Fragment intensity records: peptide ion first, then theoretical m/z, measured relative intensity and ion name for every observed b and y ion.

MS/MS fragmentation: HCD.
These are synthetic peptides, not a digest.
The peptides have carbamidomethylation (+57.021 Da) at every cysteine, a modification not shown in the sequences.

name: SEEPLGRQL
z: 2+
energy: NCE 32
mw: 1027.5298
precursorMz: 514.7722
masses: [132.10,217.08,342.21,346.12,416.26,443.18,473.28,586.37,683.42,812.46]
heights: [10,510,300,70,20,10,300,180,1000,210]
label: ["y1","b2","y6++","b3","y3","b4","y4","y5","y6","y7"]

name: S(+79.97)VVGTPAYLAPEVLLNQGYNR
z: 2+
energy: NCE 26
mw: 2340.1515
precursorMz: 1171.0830
masses: [175.12,267.07,289.16,366.14,423.16,452.23,509.25,524.21,603.32,637.31,651.84,687.36,751.35,825.44,855.36,864.43,909.48,960.00,968.45,977.52,988.52,1038.05,1039.49,1076.58,1205.63,1302.68,1373.72,1486.80,1649.86,1817.95]
heights: [30,20,20,70,20,20,60,60,30,50,20,10,170,10,20,110,470,80,20,130,50,50,40,60,30,1000,440,160,70,100]
label: ["y1","b2","y2","b3","b4","y3","y4","b5","y10++","y5","y11++","y12++","y6","y14++","b8","y7","y16++","y17++","b9","y8","y18++","y19++","b10","y9","y10","y11","y12","y13","y14","y16"]

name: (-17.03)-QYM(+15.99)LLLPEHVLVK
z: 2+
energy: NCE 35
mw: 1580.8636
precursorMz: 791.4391
masses: [147.11,246.18,359.27,411.25,422.14,458.33,535.22,595.39,648.31,724.44,821.49,934.57,1047.66,1160.74,1223.61]
heights: [40,20,30,20,1000,30,220,40,50,10,300,160,60,20,20]
label: ["y1","y2","y3","y7++","b3","y4","b4","y5","b5","y6","y7","y8","y9","y10","b10"]

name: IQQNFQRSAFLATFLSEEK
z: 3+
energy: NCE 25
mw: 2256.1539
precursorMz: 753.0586
masses: [147.11,242.15,276.16,370.21,376.69,405.20,427.22,458.24,484.25,492.23,501.76,519.28,537.28,592.81,605.31,610.81,631.32,667.35,702.87,749.90,752.38,753.40,813.93,853.43,883.47,887.46,924.47,926.99,944.48,991.51,1002.51,1008.51,1037.55,1056.03,1072.54,1073.55,1184.62,1220.62,1255.66,1333.70,1342.69,1404.74]
heights: [50,390,70,60,10,40,30,30,30,150,40,30,190,30,150,280,40,160,90,50,230,710,110,420,40,110,580,10,290,40,10,1000,260,30,130,200,190,110,20,30,20,10]
label: ["y1","b2","y2","b3","y6++","y3","y7++","b7++","b4","y4","b8++","y9++","b9++","y10++","y5","b10++","b5","b11++","b12++","y13++","y6","b13++","y14++","y7","b15++","y15++","y8","b16++","y16++","b17++","b8","y17++","y9","b18++","y18++","b9","y10","b10","y11","b11","y12","b12"]

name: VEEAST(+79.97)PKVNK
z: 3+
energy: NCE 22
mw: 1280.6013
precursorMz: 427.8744
masses: [147.11,229.12,261.16,293.19,358.16,360.22,383.70,427.21,429.20,462.73,527.25,585.37,591.77,853.42,924.46]
heights: [40,420,20,120,40,20,20,120,20,240,1000,100,660,30,20]
label: ["y1","b2","y2","y5++","b3","y3","y6++","y7++","b4","y8++","y9++","y5","y10++","y7","y8"]

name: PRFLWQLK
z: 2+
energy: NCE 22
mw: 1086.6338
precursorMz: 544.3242
masses: [147.11,254.16,260.20,388.26,414.73,471.27,514.31,574.33,700.39,828.45,834.49,941.54]
heights: [640,140,580,110,440,110,280,100,230,1000,250,930]
label: ["y1","b2","y2","y3","b6++","b7++","b4","y4","b5","b6","y6","b7"]

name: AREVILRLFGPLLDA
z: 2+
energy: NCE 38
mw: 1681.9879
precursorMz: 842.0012
masses: [205.08,228.15,357.19,419.77,456.26,476.31,528.30,549.84,569.34,578.35,626.88,682.42,683.42,739.96,797.48,806.48,1114.66,1227.75,1326.81,1455.86]
heights: [60,150,120,160,50,70,60,40,120,40,50,50,110,130,1000,750,90,80,120,130]
label: ["y2","b2","b3","b7++","b4","b8++","y5","b9++","b5","b10++","b11++","b6","b12++","b13++","b14++","y14++","y10","y11","y12","y13"]

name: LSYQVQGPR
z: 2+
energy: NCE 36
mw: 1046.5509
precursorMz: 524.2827
masses: [175.12,201.12,272.17,329.19,364.19,457.25,492.25,556.32,684.38,847.44,934.47]
heights: [90,200,80,410,10,550,40,1000,830,820,860]
label: ["y1","b2","y2","y3","b3","y4","b4","y5","y6","y7","y8"]

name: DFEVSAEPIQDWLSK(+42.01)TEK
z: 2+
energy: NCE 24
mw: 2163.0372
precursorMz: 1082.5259
masses: [263.10,377.20,392.15,491.21,547.31,578.25,634.34,649.28,693.87,747.42,758.39,778.33,837.42,886.96,933.50,1048.53,1176.59,1289.67,1386.73,1515.77,1530.71,1586.81,1673.84]
heights: [80,90,310,150,20,80,120,70,90,50,20,220,20,80,70,100,100,20,1000,190,20,90,180]
label: ["b2","y3","b3","b4","y4","b5","y5","b6","y11++","y6","y12++","b7","y14++","y15++","y7","y8","y9","y10","y11","y12","b13","y13","y14"]

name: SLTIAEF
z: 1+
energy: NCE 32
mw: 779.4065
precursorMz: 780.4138
masses: [166.09,201.12,295.13,302.17,366.17,415.26,486.29]
heights: [157,414,114,1000,57,129,143]
label: ["y1","b2","y2","b3","y3","b4","b5"]

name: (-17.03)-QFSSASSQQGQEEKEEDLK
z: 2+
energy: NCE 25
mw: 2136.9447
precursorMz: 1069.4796
masses: [147.11,260.20,346.14,375.22,433.17,504.21,504.27,591.24,633.31,666.82,678.27,730.85,761.40,774.36,806.33,817.88,853.40,890.45,896.91,934.39,940.43,991.41,996.43,1019.49,1119.47,1147.55,1204.57,1248.51,1332.63,1377.56,1460.69,1547.72,1634.75,1763.74,1878.76,1991.85]
heights: [190,1000,50,170,70,120,110,160,160,10,10,40,130,150,30,210,110,110,90,80,110,30,10,100,20,40,260,40,90,20,40,60,80,20,170,20]
label: ["y1","y2","b3","y3","b4","b5","y4","b6","y5","y11++","b7","y12++","y6","y13++","b8","y14++","y15++","y7","y16++","b9","y17++","b10","b18++","y8","b11","y9","y10","b12","y11","b13","y12","y13","y14","b16","b17","b18"]